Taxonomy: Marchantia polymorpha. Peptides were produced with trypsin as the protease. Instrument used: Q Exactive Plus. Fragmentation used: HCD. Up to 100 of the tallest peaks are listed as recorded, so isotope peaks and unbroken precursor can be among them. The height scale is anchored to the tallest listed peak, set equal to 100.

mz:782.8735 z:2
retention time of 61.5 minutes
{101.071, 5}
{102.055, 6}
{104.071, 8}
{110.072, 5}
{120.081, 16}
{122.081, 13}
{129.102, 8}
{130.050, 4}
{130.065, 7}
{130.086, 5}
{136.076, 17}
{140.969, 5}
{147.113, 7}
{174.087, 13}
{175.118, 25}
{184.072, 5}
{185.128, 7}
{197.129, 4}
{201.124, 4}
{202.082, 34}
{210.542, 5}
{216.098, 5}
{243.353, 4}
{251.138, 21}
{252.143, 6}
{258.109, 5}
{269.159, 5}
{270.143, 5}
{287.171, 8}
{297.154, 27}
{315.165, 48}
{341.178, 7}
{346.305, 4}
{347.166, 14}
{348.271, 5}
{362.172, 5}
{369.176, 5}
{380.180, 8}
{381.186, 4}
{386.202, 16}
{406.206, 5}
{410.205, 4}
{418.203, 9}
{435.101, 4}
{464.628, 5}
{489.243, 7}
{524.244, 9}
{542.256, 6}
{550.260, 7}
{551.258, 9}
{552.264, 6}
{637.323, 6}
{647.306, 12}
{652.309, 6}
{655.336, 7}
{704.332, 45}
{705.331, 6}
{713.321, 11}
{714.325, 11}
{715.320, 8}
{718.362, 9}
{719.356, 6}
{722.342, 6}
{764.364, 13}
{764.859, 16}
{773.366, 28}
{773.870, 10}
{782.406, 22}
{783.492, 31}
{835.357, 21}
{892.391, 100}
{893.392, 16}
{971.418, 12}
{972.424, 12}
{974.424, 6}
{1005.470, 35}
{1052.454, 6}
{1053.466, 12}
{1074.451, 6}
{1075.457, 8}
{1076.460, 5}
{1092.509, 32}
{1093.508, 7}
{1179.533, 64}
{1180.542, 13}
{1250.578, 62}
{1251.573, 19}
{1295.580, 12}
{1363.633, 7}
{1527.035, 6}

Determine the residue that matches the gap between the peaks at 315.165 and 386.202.
The gap is 71.037, which matches alanine (A), residue mass 71.037.

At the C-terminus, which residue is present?
R = arginine.

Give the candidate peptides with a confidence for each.
NSIASSLGMGGTAAGDR
Certainty: almost certain, 99%
Other contenders: none in contention

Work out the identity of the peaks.
- y1 +R, 175.12
- y3 +GD, 347.17
- y4 +A, 418.20
- y5 +A, 489.24
- y7 +GT, 647.31
- y8 +G, 704.33
- y9 +M, 835.36
- y10 +G, 892.39
- y11 +L, 1005.47
- y12 +S, 1092.51
- y13 +S, 1179.53
- y14 +A, 1250.58
- b2 +NS, 202.08
- b3 +I, 315.17
- b4 +A, 386.20
- b2-H2O, 184.07
- b3-H2O, 297.15
- b4-NH3, 369.18
- b6-H2O, 542.26
- b7-H2O, 655.34
- a2, 174.09
- a3, 287.17
- internal IA, 185.13
- internal SI, 201.12
- internal GGT, 216.10
- y8 iso1, 705.33
- y10 iso1, 893.39
- y12 iso1, 1093.51
- y13 iso1, 1180.54
- y14 iso1, 1251.57

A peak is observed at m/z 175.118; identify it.
Peak m/z 175.118 -> y1: the last residue (R), charge 1+.

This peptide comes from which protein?
Uncharacterized protein (AXG93_4491s1000, A0A176WQC3), residues 598 to 614 (not unique: other genes encoding it, 1).

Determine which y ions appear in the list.
y1, y3, y4, y5, y7, y8, y9, y10, y11, y12, y13 and y14.